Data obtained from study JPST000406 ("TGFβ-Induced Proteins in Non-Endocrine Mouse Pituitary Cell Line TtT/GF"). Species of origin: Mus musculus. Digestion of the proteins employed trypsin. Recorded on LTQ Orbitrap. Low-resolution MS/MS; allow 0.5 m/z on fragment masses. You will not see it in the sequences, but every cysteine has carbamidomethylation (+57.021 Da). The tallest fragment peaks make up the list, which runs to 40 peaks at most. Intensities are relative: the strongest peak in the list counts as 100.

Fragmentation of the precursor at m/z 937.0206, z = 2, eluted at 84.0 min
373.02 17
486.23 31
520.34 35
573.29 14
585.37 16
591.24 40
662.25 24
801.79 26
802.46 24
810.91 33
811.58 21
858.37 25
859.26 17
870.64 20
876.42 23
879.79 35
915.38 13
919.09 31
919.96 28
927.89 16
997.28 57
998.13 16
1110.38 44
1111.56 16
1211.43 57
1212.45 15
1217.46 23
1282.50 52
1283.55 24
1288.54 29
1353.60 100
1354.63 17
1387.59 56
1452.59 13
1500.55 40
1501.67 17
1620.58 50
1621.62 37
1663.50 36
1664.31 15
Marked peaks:
- 373.02: y3
- 486.23: y4
- 520.34: b5
- 573.29: b6-H2O
- 585.37: y5
- 591.24: b6
- 662.25: b7
- 801.79: y16-H2O²⁺
- 810.91: y16²⁺
- 858.37: b9-H2O
- 859.26: b9-H2O 13C
- 876.42: b9
- 879.79: y17²⁺
- 927.89: p-H2O²⁺
- 997.28: y9
- 998.13: y9 13C
- 1110.38: y10
- 1111.56: y10 13C
- 1211.43: y11
- 1212.45: y11 13C
- 1217.46: b12
- 1282.50: y12
- 1283.55: y12 13C
- 1288.54: b13
- 1353.60: y13
- 1354.63: y13 13C
- 1387.59: b14
- 1452.59: y14
- 1500.55: b15
- 1501.67: b15 13C
- 1620.58: y16
- 1621.62: y16 13C
- 1663.50: b16
- 1664.31: b16 13C
Ranked matches: {"DHPAVAATLNNLAVLYGK[Label:13C(6)]": "99%"}
Chemical formula: C78[13C]6H135N23O25
Monoisotopic mass: 1872.0201 Da
Share of listed intensity explained: 89%
Residues whose order the peaks leave open: P3-A4, N10-L12, G17-K18